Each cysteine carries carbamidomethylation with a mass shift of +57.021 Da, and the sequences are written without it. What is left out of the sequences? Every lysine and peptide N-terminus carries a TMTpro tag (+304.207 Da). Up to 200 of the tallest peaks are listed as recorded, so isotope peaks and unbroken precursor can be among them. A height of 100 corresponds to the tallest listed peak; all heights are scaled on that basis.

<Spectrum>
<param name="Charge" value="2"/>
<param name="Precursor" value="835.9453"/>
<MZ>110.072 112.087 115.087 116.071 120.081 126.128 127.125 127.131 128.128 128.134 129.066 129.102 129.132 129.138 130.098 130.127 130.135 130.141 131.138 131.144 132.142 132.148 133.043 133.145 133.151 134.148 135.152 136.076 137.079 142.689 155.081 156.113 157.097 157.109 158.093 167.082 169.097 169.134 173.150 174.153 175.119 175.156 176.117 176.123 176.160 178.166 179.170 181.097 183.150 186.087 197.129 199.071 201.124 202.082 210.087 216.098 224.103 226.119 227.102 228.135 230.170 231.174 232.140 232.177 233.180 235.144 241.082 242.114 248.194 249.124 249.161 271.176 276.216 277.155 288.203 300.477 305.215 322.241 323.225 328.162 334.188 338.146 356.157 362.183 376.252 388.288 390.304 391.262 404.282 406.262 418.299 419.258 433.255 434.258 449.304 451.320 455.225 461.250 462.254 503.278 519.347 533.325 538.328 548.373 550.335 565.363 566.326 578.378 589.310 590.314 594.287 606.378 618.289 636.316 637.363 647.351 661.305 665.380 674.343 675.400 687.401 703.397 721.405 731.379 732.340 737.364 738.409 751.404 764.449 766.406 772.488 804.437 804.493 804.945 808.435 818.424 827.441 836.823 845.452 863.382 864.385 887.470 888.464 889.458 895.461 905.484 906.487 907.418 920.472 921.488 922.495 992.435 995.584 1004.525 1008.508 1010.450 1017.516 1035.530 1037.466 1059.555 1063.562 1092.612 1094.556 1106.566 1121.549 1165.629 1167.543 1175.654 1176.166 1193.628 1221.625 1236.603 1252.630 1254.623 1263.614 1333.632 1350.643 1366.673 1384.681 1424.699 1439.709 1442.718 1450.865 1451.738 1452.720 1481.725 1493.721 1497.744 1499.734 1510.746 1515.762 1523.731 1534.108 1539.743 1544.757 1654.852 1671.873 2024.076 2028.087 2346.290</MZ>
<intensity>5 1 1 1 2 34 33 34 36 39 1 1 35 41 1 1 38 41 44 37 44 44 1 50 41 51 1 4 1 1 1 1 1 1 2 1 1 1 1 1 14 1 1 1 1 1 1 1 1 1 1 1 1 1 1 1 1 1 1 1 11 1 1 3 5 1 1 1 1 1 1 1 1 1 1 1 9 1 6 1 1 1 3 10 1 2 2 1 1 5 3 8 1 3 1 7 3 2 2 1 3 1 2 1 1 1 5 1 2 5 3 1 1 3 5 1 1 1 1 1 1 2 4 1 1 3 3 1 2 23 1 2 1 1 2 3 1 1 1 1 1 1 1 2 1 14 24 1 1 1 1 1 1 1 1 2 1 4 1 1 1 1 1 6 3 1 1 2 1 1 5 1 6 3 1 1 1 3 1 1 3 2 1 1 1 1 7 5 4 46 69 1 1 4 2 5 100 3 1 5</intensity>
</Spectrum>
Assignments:
175.119: y1
288.203: y2
550.335: y4
751.404: y6
808.435: y7
905.484: y8
1252.630: y11
419.258: b1
566.326: b2
637.363: b3
766.406: b4
920.472: b6
1121.549: b8
157.109: y1-H2O
158.093: y1-NH3
271.176: y2-NH3
433.255: y3-H2O
647.351: y5-NH3
887.470: y8-H2O
888.464: y8-NH3
845.452: b5-H2O
1366.673: b10-NH3
391.262: a1
538.328: a2
738.409: a4
112.087: immonium R-NH3
120.081: immonium F
136.076: immonium Y
305.215: intact tag
126.128: reporter ion
127.125: reporter ion
127.131: reporter ion
128.128: reporter ion
128.134: reporter ion
129.132: reporter ion
129.138: reporter ion
130.135: reporter ion
130.141: reporter ion
131.138: reporter ion
131.144: reporter ion
132.142: reporter ion
132.148: reporter ion
133.145: reporter ion
133.151: reporter ion
134.148: reporter ion
135.152: reporter ion
137.079: immonium Y isotope
176.123: y1 isotope
Ranked matches:
* NFAEPGSNVYLR - 99%
Modified residues: only the fixed ones; Formula: C69[13C]7H116N18[15N]2O22; Theoretical neutral mass: 1669.8749 Da; Explained intensity: 62%; Cleavages seen: 9 of 11; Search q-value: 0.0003; Protein: Glycogen debranching enzyme (AGL, A0A9F2NVA4); Taxon: Python bivittatus; Measured neutral mass: 1669.876 Da; Order not fixed by the main ion series: S7-N8, V9-Y10

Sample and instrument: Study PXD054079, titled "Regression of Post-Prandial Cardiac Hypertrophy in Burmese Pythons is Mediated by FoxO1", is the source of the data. Sample species: Python bivittatus. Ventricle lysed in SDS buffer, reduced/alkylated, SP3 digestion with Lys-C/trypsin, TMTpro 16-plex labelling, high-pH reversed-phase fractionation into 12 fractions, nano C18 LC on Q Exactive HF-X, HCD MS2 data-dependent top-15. The sample: material: heart ventricle tissue; mixed: pooled feeding timepoints (TMT multiplex). Protein digestion was performed with trypsin. MS instrument: Q Exactive HF-X. Note that fragments of known charge are reported as if singly charged.